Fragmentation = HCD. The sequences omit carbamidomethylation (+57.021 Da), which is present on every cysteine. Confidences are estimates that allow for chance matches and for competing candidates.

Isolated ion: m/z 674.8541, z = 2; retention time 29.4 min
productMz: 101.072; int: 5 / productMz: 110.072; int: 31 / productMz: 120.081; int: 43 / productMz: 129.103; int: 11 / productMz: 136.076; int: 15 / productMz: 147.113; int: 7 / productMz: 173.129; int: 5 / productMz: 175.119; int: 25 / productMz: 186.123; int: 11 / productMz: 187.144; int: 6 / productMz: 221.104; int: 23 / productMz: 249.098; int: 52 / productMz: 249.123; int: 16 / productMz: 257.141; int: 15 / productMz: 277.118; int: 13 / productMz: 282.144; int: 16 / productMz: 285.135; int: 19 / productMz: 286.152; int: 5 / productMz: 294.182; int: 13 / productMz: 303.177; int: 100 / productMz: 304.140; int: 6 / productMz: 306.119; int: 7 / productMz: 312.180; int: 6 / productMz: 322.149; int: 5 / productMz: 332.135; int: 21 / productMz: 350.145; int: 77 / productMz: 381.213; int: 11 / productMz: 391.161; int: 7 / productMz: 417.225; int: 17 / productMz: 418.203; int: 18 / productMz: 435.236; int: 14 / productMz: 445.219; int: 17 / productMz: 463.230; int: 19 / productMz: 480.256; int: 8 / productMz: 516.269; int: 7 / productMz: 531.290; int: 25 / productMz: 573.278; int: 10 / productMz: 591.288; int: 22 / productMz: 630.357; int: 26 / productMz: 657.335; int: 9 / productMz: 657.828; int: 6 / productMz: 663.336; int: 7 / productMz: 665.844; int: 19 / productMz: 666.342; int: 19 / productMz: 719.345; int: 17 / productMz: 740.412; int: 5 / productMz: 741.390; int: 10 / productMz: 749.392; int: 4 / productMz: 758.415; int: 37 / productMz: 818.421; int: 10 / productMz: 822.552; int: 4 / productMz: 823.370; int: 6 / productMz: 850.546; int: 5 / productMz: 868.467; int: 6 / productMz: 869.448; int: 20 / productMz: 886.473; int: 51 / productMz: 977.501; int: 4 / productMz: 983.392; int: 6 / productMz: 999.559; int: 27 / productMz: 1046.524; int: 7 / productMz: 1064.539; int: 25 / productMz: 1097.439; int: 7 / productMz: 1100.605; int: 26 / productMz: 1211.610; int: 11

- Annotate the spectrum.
  101.072 (imm. Q), 110.072 (imm. H), 175.119 (y1), 221.104 (a2), 249.098 (b2), 286.152 (y2-NH3), 303.177 (y2), 322.149 (a3), 332.135 (b3-H2O), 350.145 (b3), 418.203 (y3), 435.236 (a4), 445.219 (b4-H2O), 463.230 (b4), 480.256 (internal-HTLQ), 531.290 (y4), 573.278 (b5-H2O), 591.288 (b5), 630.357 (y5), 665.844 (precursor-H2O++), 666.342 (precursor-NH3++), 719.345 (b6), 741.390 (y6-NH3), 758.415 (y6), 818.421 (b7), 868.467 (y7-H2O), 869.448 (y7-NH3), 886.473 (y7), 999.559 (y8), 1046.524 (b9), 1100.605 (y9)

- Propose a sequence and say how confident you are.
  (-17.03)-QHTLQQVLDQR (secure)

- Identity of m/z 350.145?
  The signal at m/z 350.145 is annotated b3: the first 3 residues (QHT), charge 1+.